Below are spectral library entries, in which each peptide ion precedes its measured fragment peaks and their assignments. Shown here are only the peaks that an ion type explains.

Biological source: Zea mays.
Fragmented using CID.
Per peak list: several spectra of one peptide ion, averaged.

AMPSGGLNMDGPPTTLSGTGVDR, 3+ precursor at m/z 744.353
691.328 100 y7
604.293 43 y6
804.408 27 y8
601.305 22 y12++ 13C
1103.550 21 y11
600.806 21 y12++
1015.477 21 y21++ 13C
1031.416 19 b11
905.459 19 y9
629.315 16 y13++
988.472 14 y10-H2O
1014.977 13 y21++
526.258 13 int PSGGLN
614.282 13 b7
387.158 11 b4
444.182 9 b5
1005.973 8 y21-H2O++
887.449 5 y9-H2O
Assignment confidence: 99%

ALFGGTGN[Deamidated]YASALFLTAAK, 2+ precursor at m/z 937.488
845.417 100 y17++
992.566 75 y10
921.529 49 y9
650.376 43 y6
928.472 41 precursor-H2O++
503.311 35 y5
772.386 32 y16++ 13C
390.229 31 y4
547.281 31 b6
882.394 26 b9
771.888 26 y16++
763.461 25 y7
519.284 23 a6
834.497 23 y8
836.412 22 y17-H2O++
1327.678 21 y13
1155.629 21 y11
332.191 21 b3
529.272 21 b6-H2O
1270.660 20 y12
604.300 20 b7
953.432 19 b10
719.331 18 b8
864.378 17 b9-H2O
289.183 16 y3
586.290 16 b7-H2O
576.304 15 a7
389.211 14 b4
446.237 13 b5
Assignment confidence: 99%